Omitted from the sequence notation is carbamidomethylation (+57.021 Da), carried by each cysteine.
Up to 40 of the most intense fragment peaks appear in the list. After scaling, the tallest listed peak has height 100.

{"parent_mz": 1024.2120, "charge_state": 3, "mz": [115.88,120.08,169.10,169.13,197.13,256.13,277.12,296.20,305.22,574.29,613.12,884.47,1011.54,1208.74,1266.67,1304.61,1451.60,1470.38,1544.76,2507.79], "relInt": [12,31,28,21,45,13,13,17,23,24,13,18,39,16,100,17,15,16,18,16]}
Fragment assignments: 1011.54 = y9, 1266.67 = y12 +PAS, 1544.76 = y14 +YD, 884.47 = b8, 169.10 = int. PA, 169.13 = int. PV-CO, 197.13 = int. PV, 256.13 = int. PAS, 296.20 = int. PVV, 574.29 = int. PVVYD, 120.08 = F immonium
Proposed peptide: NNKSDLVIFVTPVVYDPASPENAALLQR [60%]

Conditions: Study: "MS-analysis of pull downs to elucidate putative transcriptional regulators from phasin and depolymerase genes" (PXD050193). Species sampled: Cupriavidus necator H16. Sample details: strain: Re2058/pCB113 (derived from H16); material: promoter pull-down eluate from crude protein extract; medium: mineral salts medium with canola oil and urea; treatment: promoter DNA pull-down. The proteins underwent trypsin digestion. Measured on Q Exactive HF. Peaks come from MaxQuant's processed lists, in which most multiply charged fragments are given as 1+.